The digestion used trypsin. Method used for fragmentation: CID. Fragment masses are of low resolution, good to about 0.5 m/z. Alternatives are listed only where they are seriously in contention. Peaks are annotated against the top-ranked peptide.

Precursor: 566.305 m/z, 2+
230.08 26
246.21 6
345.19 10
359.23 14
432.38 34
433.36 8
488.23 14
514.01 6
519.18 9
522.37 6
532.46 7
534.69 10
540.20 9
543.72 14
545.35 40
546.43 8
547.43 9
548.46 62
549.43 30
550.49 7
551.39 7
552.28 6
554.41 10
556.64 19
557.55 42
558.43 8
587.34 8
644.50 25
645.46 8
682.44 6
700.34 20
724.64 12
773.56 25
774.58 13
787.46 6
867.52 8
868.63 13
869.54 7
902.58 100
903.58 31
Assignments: 902.58: y8 | 557.55: precursor-H2O^2 | 545.35: y5 | 432.38: y4 | 903.58: y8 isotope | 230.08: b2 | 644.50: y6 | 773.56: y7 | 700.34: b6 | 488.23: b4 | 359.23: b3 | 774.58: y7 isotope | 868.63: b8-H2O | 345.19: y3 | 587.34: b5 | 433.36: y4 isotope | 546.43: y5 isotope | 645.46: y6 isotope | 787.46: b7 | 682.44: b6-H2O | 246.21: y2
Possible identities: {"TQEEVLSVAR": 0.99}
Chemical formula: C47H82N14O18 | Theoretical neutral mass: 1130.5932 Da | Matched intensity: 65% | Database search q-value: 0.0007 | Observed mass: 1130.595 Da | Stretches of unproven order: T1-Q2, A9-R10